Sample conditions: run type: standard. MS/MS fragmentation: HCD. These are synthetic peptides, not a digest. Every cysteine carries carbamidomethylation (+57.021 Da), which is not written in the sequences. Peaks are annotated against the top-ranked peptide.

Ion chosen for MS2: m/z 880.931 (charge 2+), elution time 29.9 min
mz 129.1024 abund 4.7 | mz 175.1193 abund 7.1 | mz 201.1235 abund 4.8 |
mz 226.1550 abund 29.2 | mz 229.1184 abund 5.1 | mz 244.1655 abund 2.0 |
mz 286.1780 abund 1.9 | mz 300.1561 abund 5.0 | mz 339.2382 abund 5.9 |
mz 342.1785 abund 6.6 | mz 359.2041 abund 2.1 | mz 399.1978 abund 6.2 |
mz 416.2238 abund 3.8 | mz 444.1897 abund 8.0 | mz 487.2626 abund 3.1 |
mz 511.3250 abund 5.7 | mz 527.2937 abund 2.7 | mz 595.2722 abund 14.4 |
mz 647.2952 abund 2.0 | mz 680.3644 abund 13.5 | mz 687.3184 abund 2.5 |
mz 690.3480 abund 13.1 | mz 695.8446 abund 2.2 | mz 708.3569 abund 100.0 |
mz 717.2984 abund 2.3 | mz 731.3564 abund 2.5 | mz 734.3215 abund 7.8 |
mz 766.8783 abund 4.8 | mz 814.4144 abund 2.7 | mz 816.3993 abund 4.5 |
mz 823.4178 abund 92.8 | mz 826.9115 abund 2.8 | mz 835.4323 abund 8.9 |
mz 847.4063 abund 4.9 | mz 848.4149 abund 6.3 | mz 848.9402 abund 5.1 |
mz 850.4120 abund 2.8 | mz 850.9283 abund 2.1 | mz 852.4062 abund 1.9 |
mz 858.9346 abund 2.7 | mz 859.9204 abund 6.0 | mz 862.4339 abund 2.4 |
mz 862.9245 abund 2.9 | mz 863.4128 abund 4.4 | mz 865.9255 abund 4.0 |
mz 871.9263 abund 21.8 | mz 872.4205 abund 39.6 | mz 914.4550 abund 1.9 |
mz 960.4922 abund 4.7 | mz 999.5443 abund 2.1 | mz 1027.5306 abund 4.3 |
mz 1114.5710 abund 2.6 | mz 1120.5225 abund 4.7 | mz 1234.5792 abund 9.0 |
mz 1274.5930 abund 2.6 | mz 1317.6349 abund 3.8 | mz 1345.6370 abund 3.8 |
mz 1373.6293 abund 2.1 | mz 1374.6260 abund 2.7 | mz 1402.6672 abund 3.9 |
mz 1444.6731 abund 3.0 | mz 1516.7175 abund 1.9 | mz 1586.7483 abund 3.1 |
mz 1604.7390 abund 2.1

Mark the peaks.
y1 at 175.1193, y3 at 359.2041, y4 at 416.2238, y5 at 487.2626, y6 at 647.2952, y7 at 734.3215, y8 at 847.4063, y9 at 960.4922, y10 at 1120.5225, y11 at 1234.5792, y12(2+) at 695.8446, y13(2+) at 731.3564, y14(2+) at 766.8783, y15(2+) at 823.4178, b2 at 229.1184, b3 at 300.1561, b5 at 527.2937, b8 at 914.4550, b9 at 1027.5306, b10 at 1114.5710, b11 at 1274.5930, b12 at 1345.6370, b13 at 1402.6672, b15 at 1586.7483, y3-NH3 at 342.1785, y4-NH3 at 399.1978, y7-NH3 at 717.2984, y12-NH3 at 1373.6293, y12-NH3(2+) at 687.3184, y13-NH3 at 1444.6731, y15-H2O(2+) at 814.4144, a2 at 201.1235, a9 at 999.5443, a12 at 1317.6349, parent-H2O(2+) at 871.9263, parent-NH3(2+) at 872.4205, y12-NH3 13C at 1374.6260

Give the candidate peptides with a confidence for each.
{"DIAARNCLLSCAGPSR": "almost certain"}

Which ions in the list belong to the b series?
b2, b3, b5, b8, b9, b10, b11, b12, b13 and b15.

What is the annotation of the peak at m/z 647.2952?
m/z 647.2952: y6, the last 6 residues (CAGPSR), charge 1+.

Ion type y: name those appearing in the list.
y1, y3, y4, y5, y6, y7, y8, y9, y10, y11, y12, y13, y14 and y15.